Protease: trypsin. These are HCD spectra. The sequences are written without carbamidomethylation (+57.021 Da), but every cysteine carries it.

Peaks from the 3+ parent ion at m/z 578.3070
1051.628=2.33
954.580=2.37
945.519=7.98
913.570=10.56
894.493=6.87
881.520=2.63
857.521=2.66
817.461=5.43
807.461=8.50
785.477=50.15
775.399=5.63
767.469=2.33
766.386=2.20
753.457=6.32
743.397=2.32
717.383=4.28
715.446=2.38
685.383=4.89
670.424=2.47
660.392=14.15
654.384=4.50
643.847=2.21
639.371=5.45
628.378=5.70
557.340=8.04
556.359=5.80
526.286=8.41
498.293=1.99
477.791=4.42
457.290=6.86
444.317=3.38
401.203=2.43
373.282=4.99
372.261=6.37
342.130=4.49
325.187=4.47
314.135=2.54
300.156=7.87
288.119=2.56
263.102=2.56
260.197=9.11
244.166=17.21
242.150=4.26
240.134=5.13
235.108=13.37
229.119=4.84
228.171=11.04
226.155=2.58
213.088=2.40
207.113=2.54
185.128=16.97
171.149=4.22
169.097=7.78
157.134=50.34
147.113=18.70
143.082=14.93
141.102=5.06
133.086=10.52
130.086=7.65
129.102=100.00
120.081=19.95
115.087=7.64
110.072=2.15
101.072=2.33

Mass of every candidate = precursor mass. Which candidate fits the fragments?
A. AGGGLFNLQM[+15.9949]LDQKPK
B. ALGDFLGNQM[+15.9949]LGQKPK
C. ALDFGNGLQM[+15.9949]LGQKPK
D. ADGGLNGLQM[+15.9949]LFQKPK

C.

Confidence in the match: 99%
Annotation: imm. Q = 101.072 | imm. F = 120.081 | y1-H2O = 129.102 | y1-NH3 = 130.086 | y1 = 147.113 | a2 = 157.134 | b2 = 185.128 | y2-H2O = 226.155 | y4-NH3++ = 242.150 | y2 = 244.166 | b3 = 300.156 | y3 = 372.261 | y5 = 557.340 | y12++ = 643.847 | y6 = 670.424 | y13-CH4SO++ = 685.383 | y13++ = 717.383 | y7-CH4SO = 753.457 | y14-NH3++ = 766.386 | y7 = 817.461 | y8-CH4SO = 881.520 | y8 = 945.519 | y10-CH4SO = 1051.628